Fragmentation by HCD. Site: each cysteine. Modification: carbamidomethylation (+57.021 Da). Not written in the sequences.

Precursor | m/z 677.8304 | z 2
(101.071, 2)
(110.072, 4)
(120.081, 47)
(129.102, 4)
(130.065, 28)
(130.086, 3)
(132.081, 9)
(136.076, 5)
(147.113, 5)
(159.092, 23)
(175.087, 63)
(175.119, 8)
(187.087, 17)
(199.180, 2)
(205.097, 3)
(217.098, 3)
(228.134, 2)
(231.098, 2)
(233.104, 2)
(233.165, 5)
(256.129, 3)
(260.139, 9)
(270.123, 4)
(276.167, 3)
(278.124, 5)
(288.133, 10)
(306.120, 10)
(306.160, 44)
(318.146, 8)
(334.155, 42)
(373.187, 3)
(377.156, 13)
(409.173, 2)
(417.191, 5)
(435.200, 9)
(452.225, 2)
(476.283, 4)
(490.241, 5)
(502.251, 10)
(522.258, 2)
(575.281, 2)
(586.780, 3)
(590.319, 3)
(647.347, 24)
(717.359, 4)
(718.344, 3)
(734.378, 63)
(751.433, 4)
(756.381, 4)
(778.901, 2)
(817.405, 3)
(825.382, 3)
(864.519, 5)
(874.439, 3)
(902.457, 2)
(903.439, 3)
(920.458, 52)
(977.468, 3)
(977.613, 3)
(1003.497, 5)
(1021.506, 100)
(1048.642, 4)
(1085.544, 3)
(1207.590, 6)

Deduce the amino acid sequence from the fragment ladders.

Precursor m/z 677.8304, charge 2+, neutral mass 1353.646 Da.

Starting from water plus a proton (19.018), the y series reads from the C-terminus:
y1 175.119: +156.101 = R
y2 276.167: +101.048 = T
y4 476.283: +200.116 = tentatively L/I + S, or T + V, order unknown
y6 647.347: +171.064 = tentatively G + N, order unknown
y7 734.378: +87.031 = S
y8 920.458: +186.080 = W
y9 1021.506: +101.048 = T
y10 1207.590: +186.084 = W
Delta mass, final y ion to intact peptide (MH+): 147.06 = F

b ladder, starting at 1.007 for a proton, read from the N-terminus:
b2 334.155: +333.148 = tentatively F + W, order unknown
b3 435.200: +101.045 = T

Reading, N- to C-terminus: FWTWS[171.064][200.116]TR (unresolved stretches are given as masses).

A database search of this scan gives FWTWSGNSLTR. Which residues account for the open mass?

Gap 171.064 -> GN (171.064)
Gap 200.116 -> SL (200.116)
The whole peptide comes to 1353.647 Da, against 1353.646 measured.

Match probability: 99%
Peaks accounted for: 175.119 y1 +R, 276.167 y2 +T, 476.283 y4 +SL, 647.347 y6 +GN, 734.378 y7 +S, 920.458 y8 +W, 1021.506 y9 +T, 1207.590 y10 +W, 334.155 b2 +FW, 435.200 b3 +T, 903.439 y8-NH3, 1003.497 y9-H2O, 502.251 y9-H2O++, 417.191 b3-H2O, 306.160 a2, 260.139 int(WT-CO), 270.123 int(WT-H2O), 288.133 int(WT), 120.081 imm(F), 159.092 imm(W)